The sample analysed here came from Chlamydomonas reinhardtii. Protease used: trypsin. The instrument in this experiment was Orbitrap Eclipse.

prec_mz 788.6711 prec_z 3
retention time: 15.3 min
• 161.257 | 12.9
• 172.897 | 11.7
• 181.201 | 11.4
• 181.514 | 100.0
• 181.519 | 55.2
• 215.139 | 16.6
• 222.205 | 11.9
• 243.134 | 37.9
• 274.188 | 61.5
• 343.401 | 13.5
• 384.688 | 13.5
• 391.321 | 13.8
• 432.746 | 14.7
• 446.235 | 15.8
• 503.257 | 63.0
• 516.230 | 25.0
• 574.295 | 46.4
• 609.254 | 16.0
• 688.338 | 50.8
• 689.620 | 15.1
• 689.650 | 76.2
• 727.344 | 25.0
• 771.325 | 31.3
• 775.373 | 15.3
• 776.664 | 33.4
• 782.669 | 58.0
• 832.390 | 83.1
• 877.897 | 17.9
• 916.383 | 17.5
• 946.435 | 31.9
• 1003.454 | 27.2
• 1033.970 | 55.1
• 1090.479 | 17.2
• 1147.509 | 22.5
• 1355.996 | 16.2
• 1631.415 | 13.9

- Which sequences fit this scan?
  LEDSAGGNGSQNSGSGNGSNAGGDVR [secure]

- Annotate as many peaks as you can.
  832.39 y(9) | 503.26 y(5) | 274.19 y(2) | 782.67 parent-H2O^3 | 688.34 y(7) | 574.30 y(6) | 243.13 b(2) | 946.44 y(10) | 1003.45 y(11) | 516.23 b(5) | 1147.51 y(13) | 916.38 y(21)-NH3^2 | 1090.48 y(12) | 215.14 a(2) | 446.24 y(4) | 775.37 y(8)

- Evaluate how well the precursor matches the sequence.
  The theoretical m/z is 788.6729, which gives an error of -2.3 ppm.